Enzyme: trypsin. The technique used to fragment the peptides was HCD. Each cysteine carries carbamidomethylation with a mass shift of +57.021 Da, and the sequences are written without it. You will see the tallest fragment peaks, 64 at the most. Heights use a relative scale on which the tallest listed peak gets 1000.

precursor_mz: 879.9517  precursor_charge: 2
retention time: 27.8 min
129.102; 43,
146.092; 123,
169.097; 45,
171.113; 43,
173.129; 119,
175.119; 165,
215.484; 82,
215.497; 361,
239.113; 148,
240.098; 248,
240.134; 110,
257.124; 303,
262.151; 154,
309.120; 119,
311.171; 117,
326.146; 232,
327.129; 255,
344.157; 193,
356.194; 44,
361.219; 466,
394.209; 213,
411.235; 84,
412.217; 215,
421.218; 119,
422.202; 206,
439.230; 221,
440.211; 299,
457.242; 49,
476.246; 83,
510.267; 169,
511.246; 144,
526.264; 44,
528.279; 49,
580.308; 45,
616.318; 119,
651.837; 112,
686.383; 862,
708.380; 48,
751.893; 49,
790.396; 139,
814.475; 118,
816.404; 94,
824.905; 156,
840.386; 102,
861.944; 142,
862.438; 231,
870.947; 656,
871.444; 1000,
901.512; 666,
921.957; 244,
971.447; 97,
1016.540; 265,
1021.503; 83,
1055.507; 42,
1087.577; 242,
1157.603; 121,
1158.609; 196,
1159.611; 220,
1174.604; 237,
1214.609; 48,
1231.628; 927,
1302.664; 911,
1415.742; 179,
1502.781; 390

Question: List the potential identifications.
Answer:
1) QQSIAGSADSKPIDVSR - very high

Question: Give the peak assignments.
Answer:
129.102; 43 n/a,
146.092; 123 n/a,
169.097; 45 n/a,
171.113; 43 n/a,
173.129; 119 n/a,
175.119; 165 y1,
215.484; 82 n/a,
215.497; 361 n/a,
239.113; 148 b2-H2O,
240.098; 248 b2-NH3,
240.134; 110 n/a,
257.124; 303 b2,
262.151; 154 y2,
309.120; 119 n/a,
311.171; 117 n/a,
326.146; 232 b3-H2O,
327.129; 255 b3-NH3,
344.157; 193 b3,
356.194; 44 n/a,
361.219; 466 y3,
394.209; 213 n/a,
411.235; 84 n/a,
412.217; 215 n/a,
421.218; 119 n/a,
422.202; 206 n/a,
439.230; 221 b4-H2O,
440.211; 299 b4-NH3,
457.242; 49 b4,
476.246; 83 y4,
510.267; 169 b5-H2O,
511.246; 144 b5-NH3,
526.264; 44 n/a,
528.279; 49 b5,
580.308; 45 n/a,
616.318; 119 y12^2,
651.837; 112 y13^2,
686.383; 862 y6,
708.380; 48 y14^2,
751.893; 49 y15^2,
790.396; 139 n/a,
814.475; 118 y7,
816.404; 94 n/a,
824.905; 156 n/a,
840.386; 102 b9-H2O,
861.944; 142 n/a,
862.438; 231 n/a,
870.947; 656 p-H2O^2,
871.444; 1000 p-NH3^2,
901.512; 666 y8,
921.957; 244 n/a,
971.447; 97 n/a,
1016.540; 265 y9,
1021.503; 83 n/a,
1055.507; 42 b11-H2O,
1087.577; 242 y10,
1157.603; 121 n/a,
1158.609; 196 n/a,
1159.611; 220 n/a,
1174.604; 237 y11,
1214.609; 48 y12-NH3,
1231.628; 927 y12,
1302.664; 911 y13,
1415.742; 179 y14,
1502.781; 390 y15

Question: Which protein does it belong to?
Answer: Aminoacyl tRNA synthase complex-interacting multifunctional protein 1 (AIMP1, Q12904, Homo sapiens), residues 138 to 154.

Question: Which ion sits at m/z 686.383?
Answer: The annotation at m/z 686.383 is y6, which stands for the last 6 residues (PIDVSR), charge 1+.

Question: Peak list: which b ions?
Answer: b2, b3, b4 and b5.

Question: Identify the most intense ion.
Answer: Ion: p-NH3^2. m/z: 871.444. Corresponds to the whole peptide after loss of ammonia.